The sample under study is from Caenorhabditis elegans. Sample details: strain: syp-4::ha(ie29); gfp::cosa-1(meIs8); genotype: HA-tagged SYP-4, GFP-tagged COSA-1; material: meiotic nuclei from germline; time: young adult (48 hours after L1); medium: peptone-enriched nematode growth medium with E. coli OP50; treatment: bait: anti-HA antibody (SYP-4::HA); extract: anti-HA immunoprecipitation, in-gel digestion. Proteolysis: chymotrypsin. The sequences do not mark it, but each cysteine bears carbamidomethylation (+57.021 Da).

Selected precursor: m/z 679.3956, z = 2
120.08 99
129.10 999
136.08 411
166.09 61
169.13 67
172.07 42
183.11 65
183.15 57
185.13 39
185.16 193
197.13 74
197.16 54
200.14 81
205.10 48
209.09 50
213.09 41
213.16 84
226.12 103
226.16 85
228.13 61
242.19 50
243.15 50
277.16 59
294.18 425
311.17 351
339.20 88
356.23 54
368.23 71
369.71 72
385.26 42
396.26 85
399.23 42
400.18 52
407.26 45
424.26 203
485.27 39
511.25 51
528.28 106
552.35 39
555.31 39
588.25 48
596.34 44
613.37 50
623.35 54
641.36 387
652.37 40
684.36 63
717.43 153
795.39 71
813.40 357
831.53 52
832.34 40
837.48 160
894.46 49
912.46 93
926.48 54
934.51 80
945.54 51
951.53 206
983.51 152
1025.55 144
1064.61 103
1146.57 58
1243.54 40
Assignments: 166.09 y1 +F | 294.18 y2 +K | 407.26 y3 +I | 717.43 y6 +PVN | 945.54 y8 +DL | 243.15 b2 +KN | 528.28 b5 +GID | 641.36 b6 +L | 369.71 b7^2 +P | 837.48 b8 +V | 951.53 b9 +N | 1064.61 b10 +I | 277.16 y2-17 | 226.12 b2-17 | 511.25 b5-17 | 623.35 b6-18 | 934.51 b9-17 | 613.37 a6 | 311.17 internal PVN | 356.23 internal NIK | 399.23 internal GIDL | 400.18 internal NGID | 424.26 internal LPVN | 552.35 internal PVNIK | 120.08 imm(F)
Match: KNGIDLPVNIKF
Reliability: 0.98
Modified residues: none; Formula: C63H104N16O17; Calculated monoisotopic mass: 1356.7765 Da; Precursor mass error: +0.1 ppm; Matched intensity: 42%; Protein match: Peptidase M20 dimerisation domain-containing protein (pes-9, O18000); Stretches of unproven order: K1-N2, G3-I4